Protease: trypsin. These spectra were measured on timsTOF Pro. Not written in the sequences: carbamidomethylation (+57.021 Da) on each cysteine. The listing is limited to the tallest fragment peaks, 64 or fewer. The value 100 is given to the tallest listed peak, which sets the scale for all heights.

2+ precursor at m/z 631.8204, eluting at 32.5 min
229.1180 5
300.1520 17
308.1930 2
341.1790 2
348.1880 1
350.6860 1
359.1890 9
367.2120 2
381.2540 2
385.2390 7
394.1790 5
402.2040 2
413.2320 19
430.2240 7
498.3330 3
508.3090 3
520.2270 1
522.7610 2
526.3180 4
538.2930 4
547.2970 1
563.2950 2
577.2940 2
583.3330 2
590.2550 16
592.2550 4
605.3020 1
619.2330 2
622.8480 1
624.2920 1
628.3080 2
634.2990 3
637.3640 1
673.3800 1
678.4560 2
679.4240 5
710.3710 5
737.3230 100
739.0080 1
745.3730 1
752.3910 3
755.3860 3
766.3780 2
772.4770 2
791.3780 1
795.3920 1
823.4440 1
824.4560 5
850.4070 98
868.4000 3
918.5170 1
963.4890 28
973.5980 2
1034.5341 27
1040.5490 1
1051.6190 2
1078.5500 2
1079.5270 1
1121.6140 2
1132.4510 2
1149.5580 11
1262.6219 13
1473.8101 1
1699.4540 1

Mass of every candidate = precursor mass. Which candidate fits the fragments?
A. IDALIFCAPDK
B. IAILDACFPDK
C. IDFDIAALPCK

IDALIFCAPDK, option A.

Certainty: 0.99
What each peak is:
mz,ion
229.1180,b2
300.1520,b3
341.1790,y3-H2O
359.1890,y3
385.2390,a4
413.2320,b4
430.2240,y4
508.3090,b5-H2O
526.3180,b5
590.2550,y5
673.3800,b6
737.3230,y6
850.4070,y7
963.4890,y8
1034.5341,y9
1149.5580,y10